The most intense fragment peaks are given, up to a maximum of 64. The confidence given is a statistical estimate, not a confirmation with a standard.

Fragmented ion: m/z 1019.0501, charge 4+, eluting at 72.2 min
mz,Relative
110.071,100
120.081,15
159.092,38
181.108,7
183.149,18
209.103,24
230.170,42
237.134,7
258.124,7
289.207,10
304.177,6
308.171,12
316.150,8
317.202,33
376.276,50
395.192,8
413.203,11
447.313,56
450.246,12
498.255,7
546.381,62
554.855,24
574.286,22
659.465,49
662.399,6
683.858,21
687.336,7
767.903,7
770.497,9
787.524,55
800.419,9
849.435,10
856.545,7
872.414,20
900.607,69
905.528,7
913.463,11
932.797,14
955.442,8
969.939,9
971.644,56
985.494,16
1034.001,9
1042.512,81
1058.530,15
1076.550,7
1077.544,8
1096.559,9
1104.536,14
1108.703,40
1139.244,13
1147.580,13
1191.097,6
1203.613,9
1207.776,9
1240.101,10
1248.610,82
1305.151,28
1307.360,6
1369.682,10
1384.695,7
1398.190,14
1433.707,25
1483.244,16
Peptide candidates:
1) (tmt)-SPC(cam)PSNPIQRPAYQGSNPISDIWAVHALQIVAK(tmt) (near certain, 99%)
Calculated monoisotopic mass: 4072.1722 Da
Precursor error: -0.2 ppm
Intensity explained: 85%
Bond coverage: 23 of 32
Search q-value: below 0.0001
From protein: Hydroxyacid-oxoacid transhydrogenase, mitochondrial (Adhfe1, Q8R0N6)
Protein's organism: Mus musculus
Precursor neutral mass: 4072.171 Da
Explained peaks:
mz,ion
110.07,H immonium
159.09,W immonium
181.11,internal-HA-CO
209.10,internal-HA
230.17,cleaved tag
237.13,internal-VH
258.12,internal-WA
289.21,a1
308.17,internal-AVH
316.15,internal-ISD
317.20,b1
376.28,y1
413.20,internal-PISD
447.31,y2
450.25,internal-HALQ
546.38,y3
554.86,y8²⁺
574.29,b3
659.47,y4
683.86,b10²⁺
767.90,b12²⁺
770.50,y5-NH3
787.52,y5
849.44,b13²⁺
872.41,b6
900.61,y6
913.46,b14²⁺
971.64,y7
985.49,b16²⁺
1034.00,b17-NH3²⁺
1042.51,b17²⁺
1058.53,b27³⁺
1108.70,y8
1147.58,b19²⁺
1191.10,b20²⁺
1207.78,y9
1240.10,b21-NH3²⁺
1248.61,b21²⁺
1305.15,b22²⁺
1398.19,b23²⁺
1433.71,b24²⁺
1483.24,b25²⁺

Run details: Source organism: Mus musculus. Sample conditions: strain: C57BL/6N; sex: male and female mixed in TMT set. The proteins had been digested by trypsin. Instrument: Orbitrap Exploris 240, HCD.